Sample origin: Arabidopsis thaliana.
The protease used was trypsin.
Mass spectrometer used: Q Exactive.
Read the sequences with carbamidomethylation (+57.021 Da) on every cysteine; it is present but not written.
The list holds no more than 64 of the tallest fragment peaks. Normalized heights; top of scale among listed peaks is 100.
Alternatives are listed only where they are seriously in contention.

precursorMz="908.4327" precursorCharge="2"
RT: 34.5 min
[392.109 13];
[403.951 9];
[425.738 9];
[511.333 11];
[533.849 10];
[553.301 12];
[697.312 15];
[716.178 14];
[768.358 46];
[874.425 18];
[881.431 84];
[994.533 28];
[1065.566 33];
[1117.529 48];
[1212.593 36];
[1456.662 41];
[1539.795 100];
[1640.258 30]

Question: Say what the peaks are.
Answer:
  881.431 y7
  768.358 y6
  1456.662 y12
  1212.593 y10
  1065.566 y9
  994.533 y8
  697.312 y5

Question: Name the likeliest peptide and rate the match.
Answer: VLM(ox)DEM(ox)AIIATEEYR
Match probability: 99%